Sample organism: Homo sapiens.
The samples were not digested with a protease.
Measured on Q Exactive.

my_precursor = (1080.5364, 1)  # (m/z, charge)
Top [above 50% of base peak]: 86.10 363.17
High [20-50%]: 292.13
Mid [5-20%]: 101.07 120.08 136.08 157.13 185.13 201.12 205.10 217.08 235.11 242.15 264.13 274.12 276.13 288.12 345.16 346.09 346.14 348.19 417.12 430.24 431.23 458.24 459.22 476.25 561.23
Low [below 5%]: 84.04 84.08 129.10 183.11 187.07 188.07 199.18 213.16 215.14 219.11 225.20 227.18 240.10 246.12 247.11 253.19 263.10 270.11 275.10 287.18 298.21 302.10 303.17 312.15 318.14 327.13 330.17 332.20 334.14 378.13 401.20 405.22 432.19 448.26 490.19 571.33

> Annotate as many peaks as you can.
205.10 -> y1 +W | 276.13 -> y2 +A | 292.13 -> b2 +QY | 363.17 -> b3 +A | 476.25 -> b4 +I | 458.24 -> b4-H2O | 459.22 -> b4-NH3 | 571.33 -> b5-H2O | 101.07 -> a1 | 264.13 -> a2 | 448.26 -> a4 | 157.13 -> internal AI-CO | 183.11 -> internal IS-H2O | 185.13 -> internal AI | 199.18 -> internal II-CO | 201.12 -> internal IS | 217.08 -> internal SE | 227.18 -> internal II | 235.11 -> internal YA | 270.11 -> internal SEA-H2O | 288.12 -> internal SEA | 298.21 -> internal AII | 312.15 -> internal ISE-H2O | 330.17 -> internal ISE | 348.19 -> internal YAI | 401.20 -> internal ISEA | 84.04 -> imm(E-H2O) | 86.10 -> imm(L/I) | 136.08 -> imm(Y)

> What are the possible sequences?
{"QYAIISEAW": "98%"}

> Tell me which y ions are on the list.
y1 and y2.

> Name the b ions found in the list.
b2, b3 and b4.